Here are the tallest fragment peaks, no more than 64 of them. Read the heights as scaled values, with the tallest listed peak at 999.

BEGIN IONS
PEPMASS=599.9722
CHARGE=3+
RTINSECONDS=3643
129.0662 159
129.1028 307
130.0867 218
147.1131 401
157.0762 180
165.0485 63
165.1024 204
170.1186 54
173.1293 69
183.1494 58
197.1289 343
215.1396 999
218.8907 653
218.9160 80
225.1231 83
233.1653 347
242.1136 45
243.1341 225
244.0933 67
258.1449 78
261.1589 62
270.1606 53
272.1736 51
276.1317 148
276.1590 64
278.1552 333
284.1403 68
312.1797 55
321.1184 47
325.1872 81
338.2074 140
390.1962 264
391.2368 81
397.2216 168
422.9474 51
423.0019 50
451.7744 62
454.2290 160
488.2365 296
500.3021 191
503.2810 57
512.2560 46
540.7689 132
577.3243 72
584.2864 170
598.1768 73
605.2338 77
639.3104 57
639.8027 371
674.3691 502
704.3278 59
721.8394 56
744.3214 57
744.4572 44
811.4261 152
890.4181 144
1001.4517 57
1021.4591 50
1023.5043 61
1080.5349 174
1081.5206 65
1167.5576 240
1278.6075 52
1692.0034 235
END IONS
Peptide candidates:
* EILFQSGPDHPWLMK (near certain)
Elemental formula: C84H124N20O22S
Calculated mass: 1796.8920 Da
Precursor mass error: +1.6 ppm
Matched intensity: 58%
Bond coverage: 12 of 14
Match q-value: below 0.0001
From protein: FXNA-like protease (CG9416-PA, Q8MT48)
Protein's organism: Drosophila melanogaster
Stretches of unproven order: E1-I2, P8-D9
Explained peaks: y1-18 = 129.1028, y1-17 = 130.0867, y1 = 147.1131, a2 = 215.1396, b2-18 = 225.1231, internal LF-28 = 233.1653, internal SGP = 242.1136, b2 = 243.1341, internal LF = 261.1589, internal FQ = 276.1317, y2 = 278.1552, internal PW = 284.1403, b3-18 = 338.2074, y3 = 391.2368, internal PWL = 397.2216, b4 = 503.2810, y8^2 = 512.2560, y9^2 = 540.7689, y4 = 577.3243, y10^2 = 584.2864, y11-18^2 = 639.3104, y11-17^2 = 639.8027, y5 = 674.3691, b12^2 = 704.3278, y12^2 = 721.8394, y6 = 811.4261, y8 = 1023.5043, y9 = 1080.5349, y10 = 1167.5576, y11-17 = 1278.6075

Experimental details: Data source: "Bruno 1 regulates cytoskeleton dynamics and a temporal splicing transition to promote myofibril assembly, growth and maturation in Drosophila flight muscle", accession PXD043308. The sample was taken from Drosophila melanogaster. The protease used was trypsin. Peptides were fragmented with HCD and the spectra were recorded on Q Exactive HF.